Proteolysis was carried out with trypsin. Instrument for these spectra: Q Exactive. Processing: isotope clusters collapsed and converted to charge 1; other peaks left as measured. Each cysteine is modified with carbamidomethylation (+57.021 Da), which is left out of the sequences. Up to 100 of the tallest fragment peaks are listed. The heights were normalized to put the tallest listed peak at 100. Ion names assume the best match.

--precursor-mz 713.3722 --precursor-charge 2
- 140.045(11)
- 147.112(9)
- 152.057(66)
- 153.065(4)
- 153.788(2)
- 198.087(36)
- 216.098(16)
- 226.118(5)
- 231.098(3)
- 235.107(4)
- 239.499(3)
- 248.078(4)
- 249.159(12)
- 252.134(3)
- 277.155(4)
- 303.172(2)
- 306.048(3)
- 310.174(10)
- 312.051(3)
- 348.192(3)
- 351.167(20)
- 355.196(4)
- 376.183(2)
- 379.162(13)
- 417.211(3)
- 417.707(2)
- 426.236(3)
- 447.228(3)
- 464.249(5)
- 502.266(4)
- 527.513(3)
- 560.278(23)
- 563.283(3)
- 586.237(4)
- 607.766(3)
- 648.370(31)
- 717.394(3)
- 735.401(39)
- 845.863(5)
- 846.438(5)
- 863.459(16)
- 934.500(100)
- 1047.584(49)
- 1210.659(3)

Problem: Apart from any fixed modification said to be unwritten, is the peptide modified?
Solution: The answer is no.

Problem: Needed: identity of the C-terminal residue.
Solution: Lysine, written K.

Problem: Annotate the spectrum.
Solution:
| m/z | ion |
|---|---|
| 147.112 | y1+ |
| 198.087 | b3-H2O+ |
| 216.098 | b3+ |
| 226.118 | internal PQ |
| 235.107 | internal AY |
| 249.159 | internal YL-CO |
| 277.155 | internal YL |
| 310.174 | y2+ |
| 348.192 | internal AYL |
| 351.167 | a4+ |
| 379.162 | b4+ |
| 426.236 | internal SPQL |
| 502.266 | internal PQLY |
| 563.283 | b6+ |
| 648.370 | y5+ |
| 717.394 | y6-H2O+ |
| 735.401 | y6+ |
| 846.438 | y7-NH3+ |
| 863.459 | y7+ |
| 934.500 | y8+ |
| 1047.584 | y9+ |
| 1210.659 | y10+ |

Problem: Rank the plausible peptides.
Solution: GSAYLAQSPQLYK
Posterior probability: 0.99

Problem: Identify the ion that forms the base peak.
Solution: m/z 934.500 is labelled y8+, which refers to the last 8 residues (AQSPQLYK), charge 1+.

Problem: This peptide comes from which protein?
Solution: Aspartate--tRNA ligase, cytoplasmic (dars-1, Q03577), residues 272 to 284.

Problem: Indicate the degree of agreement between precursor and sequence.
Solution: Referenced to the computed m/z of 713.3723, the error is -0.1 ppm.

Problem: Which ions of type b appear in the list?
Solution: b3, b4 and b6.